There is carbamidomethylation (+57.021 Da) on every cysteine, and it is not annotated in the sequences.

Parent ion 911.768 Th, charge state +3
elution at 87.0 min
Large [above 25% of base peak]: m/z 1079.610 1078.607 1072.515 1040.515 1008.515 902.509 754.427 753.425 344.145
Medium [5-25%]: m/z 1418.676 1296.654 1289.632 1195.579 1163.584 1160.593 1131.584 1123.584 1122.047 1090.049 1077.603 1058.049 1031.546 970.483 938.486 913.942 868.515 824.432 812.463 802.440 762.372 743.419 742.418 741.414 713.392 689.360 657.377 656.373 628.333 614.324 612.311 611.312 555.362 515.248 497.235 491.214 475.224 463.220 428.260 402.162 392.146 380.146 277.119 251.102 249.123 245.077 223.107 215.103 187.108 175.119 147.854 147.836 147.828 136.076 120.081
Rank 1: VDEFVGM[Oxidation]LDM[Oxidation]IRGDSSHVVGEGVPR [near certain, 99%]
Molecular formula: C115H185N33O40S2 | Matched intensity: 34% | Bond coverage: 12 of 24 | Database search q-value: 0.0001 | From protein: Biogenesis of lysosome-related organelles complex 1 subunit 4 (Bloc1s4, Q8VED2) | Order taken from the database: V1-D2, G6-M7, D9-D14, S15-H17, G20-E21, G22-P24
Fragment matches: y1 at 175.119, y4 at 428.260, y6 at 614.324, y7 at 713.392, y8 at 812.463, y11 at 1123.584, y17^2 at 913.942, y18^2 at 970.483, y20^2 at 1072.515, y21^2 at 1122.047, y22^2 at 1195.579, b2 at 215.103, b3 at 344.145, b4 at 491.214, y18-64^2 at 938.486, y20-64^2 at 1040.515, y21-64^2 at 1090.049, y22-64^2 at 1163.584, a2 at 187.108, a4 at 463.220, DEF internal at 392.146, immonium F at 120.081

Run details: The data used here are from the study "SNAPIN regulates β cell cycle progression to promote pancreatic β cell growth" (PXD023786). The sample is from Mus musculus. Experimental condition: strain: Min6; material: pancreatic beta cell line cells; treatment: anti-Flag pull-down; extract: Flag immunoprecipitation eluate. Proteins were cut into peptides with trypsin. Measured on Orbitrap Fusion Lumos (HCD).